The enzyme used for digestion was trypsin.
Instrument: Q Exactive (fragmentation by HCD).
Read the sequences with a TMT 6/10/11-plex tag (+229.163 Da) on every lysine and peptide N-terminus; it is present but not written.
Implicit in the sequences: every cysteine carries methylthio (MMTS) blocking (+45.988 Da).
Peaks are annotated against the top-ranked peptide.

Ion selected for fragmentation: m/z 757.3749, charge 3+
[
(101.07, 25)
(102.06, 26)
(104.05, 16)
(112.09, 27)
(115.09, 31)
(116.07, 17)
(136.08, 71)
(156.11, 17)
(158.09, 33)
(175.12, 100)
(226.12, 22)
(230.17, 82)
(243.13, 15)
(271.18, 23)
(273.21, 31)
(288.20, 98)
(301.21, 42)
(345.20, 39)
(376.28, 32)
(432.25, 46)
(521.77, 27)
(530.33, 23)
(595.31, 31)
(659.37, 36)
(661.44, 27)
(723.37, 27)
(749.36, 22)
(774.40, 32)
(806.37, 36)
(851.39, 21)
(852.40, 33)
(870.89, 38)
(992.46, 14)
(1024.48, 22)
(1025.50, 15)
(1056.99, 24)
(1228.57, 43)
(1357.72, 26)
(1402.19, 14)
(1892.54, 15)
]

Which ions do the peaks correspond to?
mz,ion
175.12,y1 +R
288.20,y2 +L
530.33,y4 +LE
659.37,y5 +E
774.40,y6 +D
1228.57,y10
301.21,b1 +A
432.25,b2 +M
595.31,b3 +Y
723.37,b4 +Q
521.77,b6^2+ +YR
806.37,b11^2+
870.89,b12^2+ +E
158.09,y1-17
271.18,y2-17
1025.50,b6-17
273.21,a1
226.12,int. PQ
243.13,int. EL
101.07,imm. Q
102.06,imm. E
104.05,imm. M
112.09,imm. R-17
136.08,imm. Y
230.17,whole tag

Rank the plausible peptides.
1) AMYQYRPQNDDELELR	0.99

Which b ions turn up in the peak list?
b1, b2, b3, b4, b6, b11 and b12.

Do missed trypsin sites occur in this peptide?
None.

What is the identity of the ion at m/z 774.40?
The ion y6 accounts for m/z 774.40: the last 6 residues (DELELR), charge 1+.

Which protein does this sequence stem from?
Vinexin (SORBS3, G1U1T9), residues 613 to 628.